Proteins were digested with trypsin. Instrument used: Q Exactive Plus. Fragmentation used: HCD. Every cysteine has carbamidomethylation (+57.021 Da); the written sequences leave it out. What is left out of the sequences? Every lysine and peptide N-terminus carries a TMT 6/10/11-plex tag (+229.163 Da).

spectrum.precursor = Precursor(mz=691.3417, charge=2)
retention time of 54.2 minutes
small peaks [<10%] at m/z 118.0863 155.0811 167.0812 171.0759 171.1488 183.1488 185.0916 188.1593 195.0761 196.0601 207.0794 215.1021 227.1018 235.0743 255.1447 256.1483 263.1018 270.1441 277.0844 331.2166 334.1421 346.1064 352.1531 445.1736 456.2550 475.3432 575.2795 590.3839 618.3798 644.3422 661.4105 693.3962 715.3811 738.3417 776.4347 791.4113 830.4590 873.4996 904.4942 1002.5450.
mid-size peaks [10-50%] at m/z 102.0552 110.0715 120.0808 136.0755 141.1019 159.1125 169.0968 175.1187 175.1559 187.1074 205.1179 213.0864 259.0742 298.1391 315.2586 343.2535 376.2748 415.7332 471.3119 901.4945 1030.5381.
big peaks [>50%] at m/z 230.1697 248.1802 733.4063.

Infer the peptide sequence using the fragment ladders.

For the precursor at m/z 691.3417 in charge state 2+, the neutral mass is 1380.669 Da.

From a start of water plus a proton (19.018), the y ions read from the C-terminal end:
y1 118.0863: +99.0685 = V
y2 205.1179: +87.0316 = S
y3 352.1531: +147.0352 = M(+15.99)
Delta (MH+ - last y): 1029.52 = residues left unassigned

b ladder, starting at 1.007 for a proton, read from the N-terminus:
b1 343.2535: +342.2462 = L/I with the terminal +229.16
b2 471.3119: +128.0584 = Q
b3 618.3798: +147.0679 = F
b4 733.4063: +115.0265 = D
b5 830.4590: +97.0527 = P
b6 901.4945: +71.0355 = A
b7 1030.5381: +129.0436 = E
Step from the final b ion to the whole peptide (MH+ - H2O): 333.13 = possibly M(+15.99) + W

Peptide match IQFDPAEM(ox)SV; calc. mass 1380.680 Da. The ladders do not distinguish L from I.

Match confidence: firm
Annotation:
  118.0863 y1
  205.1179 y2
  352.1531 y3
  343.2535 b1
  471.3119 b2
  618.3798 b3
  733.4063 b4
  830.4590 b5
  901.4945 b6
  1030.5381 b7
  187.1074 y2-18
  334.1421 y3-18
  315.2586 a1
  590.3839 a3
  873.4996 a6
  1002.5450 a7
  298.1391 int(PAE)
  445.1736 int(PAEM(ox))
  102.0552 immonium E
  120.0808 immonium F
  230.1697 cleaved tag